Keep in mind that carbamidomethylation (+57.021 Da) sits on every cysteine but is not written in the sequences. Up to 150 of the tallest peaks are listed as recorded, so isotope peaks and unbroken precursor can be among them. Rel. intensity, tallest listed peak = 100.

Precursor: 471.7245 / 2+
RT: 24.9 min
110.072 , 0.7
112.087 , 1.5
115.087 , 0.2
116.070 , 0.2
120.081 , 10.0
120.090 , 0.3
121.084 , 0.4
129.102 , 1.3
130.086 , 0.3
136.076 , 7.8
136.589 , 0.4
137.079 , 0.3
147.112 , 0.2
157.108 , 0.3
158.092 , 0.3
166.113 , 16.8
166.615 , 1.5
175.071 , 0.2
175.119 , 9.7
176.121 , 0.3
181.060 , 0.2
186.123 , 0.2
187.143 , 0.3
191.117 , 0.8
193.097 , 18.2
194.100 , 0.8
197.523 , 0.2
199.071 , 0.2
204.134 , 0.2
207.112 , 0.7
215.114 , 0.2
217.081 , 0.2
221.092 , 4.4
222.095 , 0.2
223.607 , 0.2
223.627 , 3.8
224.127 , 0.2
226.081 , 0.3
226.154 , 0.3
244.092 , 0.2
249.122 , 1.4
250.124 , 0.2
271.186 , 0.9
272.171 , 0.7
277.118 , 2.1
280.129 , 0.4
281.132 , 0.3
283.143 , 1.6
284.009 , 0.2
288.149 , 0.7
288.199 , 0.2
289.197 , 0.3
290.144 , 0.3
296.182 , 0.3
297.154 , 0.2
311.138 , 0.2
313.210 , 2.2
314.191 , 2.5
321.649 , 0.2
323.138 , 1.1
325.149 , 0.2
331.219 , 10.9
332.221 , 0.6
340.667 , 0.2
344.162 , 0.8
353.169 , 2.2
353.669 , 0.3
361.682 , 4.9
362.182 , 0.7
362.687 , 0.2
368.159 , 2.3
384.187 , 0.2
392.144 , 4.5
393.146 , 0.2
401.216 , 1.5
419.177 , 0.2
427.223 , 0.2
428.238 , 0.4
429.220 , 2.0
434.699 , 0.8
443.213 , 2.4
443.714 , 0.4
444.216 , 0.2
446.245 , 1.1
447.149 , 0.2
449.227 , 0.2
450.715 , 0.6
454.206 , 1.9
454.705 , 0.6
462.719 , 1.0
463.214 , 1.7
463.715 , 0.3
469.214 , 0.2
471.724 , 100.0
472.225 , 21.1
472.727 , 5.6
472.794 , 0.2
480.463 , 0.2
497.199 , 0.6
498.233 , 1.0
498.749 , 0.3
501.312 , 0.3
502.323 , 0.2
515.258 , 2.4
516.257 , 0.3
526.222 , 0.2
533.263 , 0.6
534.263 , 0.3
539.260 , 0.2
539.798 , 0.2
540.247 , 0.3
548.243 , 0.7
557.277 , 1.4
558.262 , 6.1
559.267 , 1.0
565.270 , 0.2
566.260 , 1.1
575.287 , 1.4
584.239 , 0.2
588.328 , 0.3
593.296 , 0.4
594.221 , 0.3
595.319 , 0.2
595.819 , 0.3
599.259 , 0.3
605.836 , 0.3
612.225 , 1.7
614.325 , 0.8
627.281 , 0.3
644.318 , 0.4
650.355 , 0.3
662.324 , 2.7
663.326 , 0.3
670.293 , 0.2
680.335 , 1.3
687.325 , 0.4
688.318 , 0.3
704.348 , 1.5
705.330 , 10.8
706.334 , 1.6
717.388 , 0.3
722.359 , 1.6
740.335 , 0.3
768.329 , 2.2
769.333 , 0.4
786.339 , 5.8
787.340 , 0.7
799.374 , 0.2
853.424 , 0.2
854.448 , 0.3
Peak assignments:
175.119,y1 +R
331.219,y2 +R
446.245,y3 +D
575.287,y4 +E
288.149,y4++
722.359,y5 +F
361.682,y5++
443.213,y6++ +Y
221.092,b2 +GY
368.159,b3 +F
497.199,b4 +E
612.225,b5 +D
768.329,b6 +R
157.108,y1-H2O
158.092,y1-NH3
313.210,y2-H2O
314.191,y2-NH3
428.238,y3-H2O
429.220,y3-NH3
557.277,y4-H2O
558.262,y4-NH3
704.348,y5-H2O
705.330,y5-NH3
353.169,y5-NH3++
434.699,y6-NH3++
594.221,b5-H2O
193.097,a2
740.335,a6
462.719,parent-H2O++
463.214,parent-NH3++
471.724,parent++
249.122,FE-CO internal
277.118,FE internal
283.143,YF-CO internal
311.138,YF internal
392.144,FED internal
548.243,FEDR internal
112.087,immonium R-NH3
120.081,immonium F
136.076,immonium Y
121.084,immonium F M+1
137.079,immonium Y M+1
176.121,y1 M+1
194.100,a2 M+1
222.095,b2 M+1
250.124,FE-CO internal M+1
332.221,y2 M+1
353.669,y5-NH3++ M+1
362.182,y5++ M+1
362.687,y5++ M+2
393.146,FED internal M+1
443.714,y6++ M+1
444.216,y6++ M+2
463.715,parent-NH3++ M+1
472.225,parent++ M+1
472.727,parent++ M+2
559.267,y4-NH3 M+1
706.334,y5-NH3 M+1
769.333,b6 M+1
Interpretation: GYFEDRR [99%]
Modified residues: none | Elemental formula: C41H59N13O13 | Explained intensity: 79% | Cleavages seen: 6 of 6 | Protein: Glutamine synthetase (GLUL, P15104) | Residues: 335-341 | Order not shown by the fragments: none

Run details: The sample material stems from Homo sapiens. The protease used was trypsin. Precursor fragmentation: HCD.